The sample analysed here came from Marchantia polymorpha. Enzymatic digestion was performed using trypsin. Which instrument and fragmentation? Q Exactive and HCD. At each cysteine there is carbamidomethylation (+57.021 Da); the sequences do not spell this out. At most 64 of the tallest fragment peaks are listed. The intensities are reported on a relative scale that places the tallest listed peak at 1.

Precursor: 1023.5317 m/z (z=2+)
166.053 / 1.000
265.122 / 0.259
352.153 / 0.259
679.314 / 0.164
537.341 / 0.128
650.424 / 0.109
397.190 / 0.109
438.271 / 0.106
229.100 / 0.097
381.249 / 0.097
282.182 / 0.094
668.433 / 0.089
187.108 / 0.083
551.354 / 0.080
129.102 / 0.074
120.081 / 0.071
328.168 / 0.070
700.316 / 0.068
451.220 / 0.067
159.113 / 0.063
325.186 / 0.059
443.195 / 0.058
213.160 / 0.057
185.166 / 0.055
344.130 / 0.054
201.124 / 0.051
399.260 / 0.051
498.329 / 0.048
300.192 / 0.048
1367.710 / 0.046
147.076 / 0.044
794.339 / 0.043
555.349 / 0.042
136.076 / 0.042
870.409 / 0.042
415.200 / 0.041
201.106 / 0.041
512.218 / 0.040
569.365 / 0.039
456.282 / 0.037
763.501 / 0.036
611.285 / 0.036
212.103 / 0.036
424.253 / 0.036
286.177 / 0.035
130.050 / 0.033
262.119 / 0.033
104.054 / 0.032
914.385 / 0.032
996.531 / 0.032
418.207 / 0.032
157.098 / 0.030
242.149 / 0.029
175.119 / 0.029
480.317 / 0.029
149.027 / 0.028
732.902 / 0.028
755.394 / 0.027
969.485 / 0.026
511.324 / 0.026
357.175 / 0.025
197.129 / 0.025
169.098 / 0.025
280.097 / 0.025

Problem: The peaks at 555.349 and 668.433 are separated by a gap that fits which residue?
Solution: Between the peaks lies a gap of 113.084, matching leucine or isoleucine (L/I), for which the residue mass is 113.084.

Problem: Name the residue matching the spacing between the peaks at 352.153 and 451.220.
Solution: The difference is 99.067, which corresponds to valine (V), residue mass 99.068.

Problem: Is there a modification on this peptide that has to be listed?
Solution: Yes. On the peptide: oxidation on M19.

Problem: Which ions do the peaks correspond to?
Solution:
- y1, 166.053
- y2, 265.122
- y3, 352.153
- y4, 451.220
- y6, 679.314
- y7, 794.339
- b2, 213.160
- b3, 300.192
- b4, 399.260
- b5, 498.329
- b6, 555.349
- b7, 668.433
- y2-CH4SO, 201.124
- b3-H2O, 282.182
- b4-H2O, 381.249
- b5-H2O, 480.317
- b6-H2O, 537.341
- b7-H2O, 650.424
- b8-H2O, 763.501
- a2, 185.166
- internal VG-CO, 129.102
- internal VG, 157.098
- internal SV-CO, 159.113
- internal SV-H2O, 169.098
- internal SV, 187.108
- internal PM-CO, 201.106
- internal PM, 229.100
- internal LQ, 242.149
- internal SVV, 286.177
- internal PMV, 328.168
- internal DPM, 344.130
- internal LQD, 357.175
- internal PMVS, 415.200
- internal VDPM, 443.195
- imm. M, 104.054

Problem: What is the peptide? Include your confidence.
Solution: VLSVVGILQDEVDPMVSVM[Oxidation] - 0.99

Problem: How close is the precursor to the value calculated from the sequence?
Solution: Theoretical m/z = 1023.5285, thus error = +3.1 ppm.

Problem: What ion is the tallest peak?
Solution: Ion y1 is the peak at m/z 166.053: the last residue (M), charge 1+.